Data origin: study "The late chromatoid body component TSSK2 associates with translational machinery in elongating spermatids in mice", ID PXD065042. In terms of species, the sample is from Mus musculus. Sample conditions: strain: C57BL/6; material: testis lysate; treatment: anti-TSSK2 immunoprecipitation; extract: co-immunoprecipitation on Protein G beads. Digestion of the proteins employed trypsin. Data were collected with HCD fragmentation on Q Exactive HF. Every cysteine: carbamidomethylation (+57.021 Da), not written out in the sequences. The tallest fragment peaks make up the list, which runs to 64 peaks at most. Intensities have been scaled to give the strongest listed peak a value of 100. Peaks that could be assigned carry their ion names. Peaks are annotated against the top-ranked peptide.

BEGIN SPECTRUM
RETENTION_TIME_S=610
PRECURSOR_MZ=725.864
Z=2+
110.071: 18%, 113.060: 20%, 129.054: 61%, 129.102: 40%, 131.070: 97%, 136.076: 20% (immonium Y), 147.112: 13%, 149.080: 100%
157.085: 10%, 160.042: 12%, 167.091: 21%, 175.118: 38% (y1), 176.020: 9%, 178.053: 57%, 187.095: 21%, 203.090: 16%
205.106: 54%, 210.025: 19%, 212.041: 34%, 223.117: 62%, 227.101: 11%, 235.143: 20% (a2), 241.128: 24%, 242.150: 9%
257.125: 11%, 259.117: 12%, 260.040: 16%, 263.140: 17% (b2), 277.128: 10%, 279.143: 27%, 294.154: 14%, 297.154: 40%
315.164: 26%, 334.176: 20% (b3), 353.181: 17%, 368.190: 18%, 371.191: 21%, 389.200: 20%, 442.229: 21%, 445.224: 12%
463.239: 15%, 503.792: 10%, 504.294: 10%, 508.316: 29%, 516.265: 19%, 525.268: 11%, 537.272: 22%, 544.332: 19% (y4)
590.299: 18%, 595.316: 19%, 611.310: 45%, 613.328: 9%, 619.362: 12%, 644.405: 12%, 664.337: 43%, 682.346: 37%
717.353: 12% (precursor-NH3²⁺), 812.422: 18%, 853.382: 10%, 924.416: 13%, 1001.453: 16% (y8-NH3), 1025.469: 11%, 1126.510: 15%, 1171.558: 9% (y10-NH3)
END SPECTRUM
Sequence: YVAVACQDRNVR, 90%
Formula: C60H99N21O19S | Monoisotopic mass: 1449.7147 Da | Matched intensity: 11% | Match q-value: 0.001 | Protein: WD repeat-containing protein 62 (Wdr62, Q3U3T8) | Taxon: Mus musculus | Order not fixed by the main ion series: Y1-V2, V4-D8, R9-V11